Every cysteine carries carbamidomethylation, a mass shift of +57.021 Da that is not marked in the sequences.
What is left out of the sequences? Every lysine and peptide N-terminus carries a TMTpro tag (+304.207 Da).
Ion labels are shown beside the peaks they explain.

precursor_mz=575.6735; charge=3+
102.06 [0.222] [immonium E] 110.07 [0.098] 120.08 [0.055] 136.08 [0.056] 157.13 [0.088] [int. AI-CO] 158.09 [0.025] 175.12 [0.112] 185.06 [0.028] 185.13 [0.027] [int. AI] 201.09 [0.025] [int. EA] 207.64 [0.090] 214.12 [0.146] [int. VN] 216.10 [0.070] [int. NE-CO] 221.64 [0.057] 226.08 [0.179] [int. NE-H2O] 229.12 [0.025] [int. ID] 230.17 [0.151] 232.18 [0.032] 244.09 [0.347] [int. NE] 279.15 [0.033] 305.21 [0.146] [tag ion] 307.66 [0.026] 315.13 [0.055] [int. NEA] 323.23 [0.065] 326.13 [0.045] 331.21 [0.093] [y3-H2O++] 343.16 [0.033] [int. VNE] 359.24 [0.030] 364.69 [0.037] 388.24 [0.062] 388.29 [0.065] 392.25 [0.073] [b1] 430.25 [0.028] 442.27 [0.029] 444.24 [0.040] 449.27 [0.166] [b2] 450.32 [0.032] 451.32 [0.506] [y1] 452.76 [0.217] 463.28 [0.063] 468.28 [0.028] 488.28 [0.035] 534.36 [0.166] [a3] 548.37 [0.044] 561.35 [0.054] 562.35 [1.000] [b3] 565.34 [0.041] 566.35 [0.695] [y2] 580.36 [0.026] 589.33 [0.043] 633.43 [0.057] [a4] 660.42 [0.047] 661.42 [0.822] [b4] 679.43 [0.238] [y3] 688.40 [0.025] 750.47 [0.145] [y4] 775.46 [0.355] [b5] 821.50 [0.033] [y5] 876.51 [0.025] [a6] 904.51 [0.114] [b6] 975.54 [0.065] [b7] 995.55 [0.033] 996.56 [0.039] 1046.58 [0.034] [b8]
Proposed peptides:
#1 SGLVNEAAIDK | 0.99
Modifications: only the fixed ones | Chemical formula: C63[13C]14H131N15[15N]4O24 | Monoisotopic mass: 1723.9965 Da | Precursor mass error: +1.2 ppm | Matched intensity: 76% | Observed mass: 1723.999 Da | Order taken from the database: none

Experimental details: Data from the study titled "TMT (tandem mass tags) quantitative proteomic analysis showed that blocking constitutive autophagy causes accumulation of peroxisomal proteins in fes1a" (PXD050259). The analysed material came from Arabidopsis thaliana. Conditions of this sample: material: seedlings; medium: MS solid medium. Digestion was done with trypsin. Acquisition: HCD on Q Exactive HF.